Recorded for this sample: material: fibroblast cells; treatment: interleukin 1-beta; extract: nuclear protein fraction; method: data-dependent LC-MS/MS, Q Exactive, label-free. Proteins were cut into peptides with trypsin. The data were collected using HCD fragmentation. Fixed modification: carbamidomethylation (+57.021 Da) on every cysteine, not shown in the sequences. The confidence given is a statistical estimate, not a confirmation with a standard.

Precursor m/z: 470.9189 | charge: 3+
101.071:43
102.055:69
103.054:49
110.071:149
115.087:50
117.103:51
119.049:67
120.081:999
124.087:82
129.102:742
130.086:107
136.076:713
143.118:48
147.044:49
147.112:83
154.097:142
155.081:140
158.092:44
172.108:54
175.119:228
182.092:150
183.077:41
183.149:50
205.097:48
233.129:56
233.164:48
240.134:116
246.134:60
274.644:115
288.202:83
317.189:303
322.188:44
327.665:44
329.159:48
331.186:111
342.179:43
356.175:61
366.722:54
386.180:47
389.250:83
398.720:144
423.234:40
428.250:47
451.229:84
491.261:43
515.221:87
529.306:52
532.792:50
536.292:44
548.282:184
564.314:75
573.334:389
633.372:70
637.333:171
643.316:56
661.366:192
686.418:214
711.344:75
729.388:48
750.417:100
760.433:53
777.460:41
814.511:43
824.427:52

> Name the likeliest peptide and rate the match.
1. QAFGEKITM(ox)TIR, probability 99%

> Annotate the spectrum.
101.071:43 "a1"
102.055:69 "E immonium"
103.054:49 "none"
110.071:149 "none"
115.087:50 "none"
117.103:51 "none"
119.049:67 "none"
120.081:999 "F immonium"
124.087:82 "none"
129.102:742 "none"
130.086:107 "none"
136.076:713 "none"
143.118:48 "none"
147.044:49 "none"
147.112:83 "none"
154.097:142 "none"
155.081:140 "none"
158.092:44 "y1-NH3"
172.108:54 "a2"
175.119:228 "y1"
182.092:150 "b2-H2O"
183.077:41 "b2-NH3"
183.149:50 "none"
205.097:48 "none"
233.129:56 "none"
233.164:48 "none"
240.134:116 "none"
246.134:60 "none"
274.644:115 "none"
288.202:83 "y2"
317.189:303 "none"
322.188:44 "none"
327.665:44 "none"
329.159:48 "b3-H2O"
331.186:111 "none"
342.179:43 "none"
356.175:61 "none"
366.722:54 "none"
386.180:47 "b4-H2O"
389.250:83 "y3"
398.720:144 "none"
423.234:40 "none"
428.250:47 "internal GEKI"
451.229:84 "none"
491.261:43 "none"
515.221:87 "b5-H2O"
529.306:52 "none"
532.792:50 "y9 2+"
536.292:44 "none"
548.282:184 "none"
564.314:75 "none"
573.334:389 "y5-CH4SO"
633.372:70 "none"
637.333:171 "y5"
643.316:56 "b6-H2O"
661.366:192 "none"
686.418:214 "y6-CH4SO"
711.344:75 "none"
729.388:48 "none"
750.417:100 "y6"
760.433:53 "none"
777.460:41 "none"
814.511:43 "y7-CH4SO"
824.427:52 "none"

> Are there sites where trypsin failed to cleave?
The enzyme failed to cut after K6, giving a count of 1.